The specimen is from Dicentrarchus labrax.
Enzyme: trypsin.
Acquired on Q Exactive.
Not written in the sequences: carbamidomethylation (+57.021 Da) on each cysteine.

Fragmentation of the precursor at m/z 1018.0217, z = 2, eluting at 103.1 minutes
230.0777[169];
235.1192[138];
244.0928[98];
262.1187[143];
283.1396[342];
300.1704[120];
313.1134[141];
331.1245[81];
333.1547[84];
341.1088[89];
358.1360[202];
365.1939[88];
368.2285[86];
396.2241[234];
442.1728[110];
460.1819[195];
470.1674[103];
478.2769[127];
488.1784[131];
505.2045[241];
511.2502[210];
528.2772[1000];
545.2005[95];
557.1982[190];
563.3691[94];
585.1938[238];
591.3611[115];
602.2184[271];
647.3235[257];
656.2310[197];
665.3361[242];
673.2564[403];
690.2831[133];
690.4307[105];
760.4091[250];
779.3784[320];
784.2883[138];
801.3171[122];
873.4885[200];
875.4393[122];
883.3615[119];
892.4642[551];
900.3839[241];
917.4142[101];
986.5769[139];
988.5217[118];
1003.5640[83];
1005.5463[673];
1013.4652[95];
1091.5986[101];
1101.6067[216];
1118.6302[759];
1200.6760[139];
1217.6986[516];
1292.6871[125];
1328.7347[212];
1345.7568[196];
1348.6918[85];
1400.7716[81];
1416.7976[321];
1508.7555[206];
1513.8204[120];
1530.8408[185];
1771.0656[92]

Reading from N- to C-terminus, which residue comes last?
Asparagine (N).

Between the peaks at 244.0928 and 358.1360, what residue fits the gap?
Observed difference: 114.0432. Matching residue: asparagine (N). Residue mass: 114.0429.

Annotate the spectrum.
internal-DN (230.0777), internal-HP (235.1192), b3 (244.0928), internal-NF (262.1187), internal-PGQ (283.1396), internal-FNA (333.1547), b4-NH3 (341.1088), b4 (358.1360), internal-LNH (365.1939), internal-PGQI (396.2241), internal-ILNH (478.2769), b5-NH3 (488.1784), b5 (505.2045), y5-NH3 (511.2502), y5 (528.2772), b6-NH3 (602.2184), y6 (665.3361), b7-NH3 (673.2564), b7 (690.2831), y7 (779.3784), b8-NH3 (801.3171), y8-NH3 (875.4393), y8 (892.4642), b9-NH3 (900.3839), b9 (917.4142), y9-NH3 (988.5217), y9 (1005.5463), b10-NH3 (1013.4652), y10-NH3 (1101.6067), y10 (1118.6302), y11-NH3 (1200.6760), y11 (1217.6986), y12-NH3 (1328.7347), y12 (1345.7568), y13 (1416.7976), y14-NH3 (1513.8204), y14 (1530.8408)

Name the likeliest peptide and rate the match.
GADNFNAQVIILNHPGQIN
Conf.: 0.99

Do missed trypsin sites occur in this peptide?
No missed sites.

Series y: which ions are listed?
y5, y6, y7, y8, y9, y10, y11, y12, y13 and y14.

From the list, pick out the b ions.
b3, b4, b5, b7 and b9.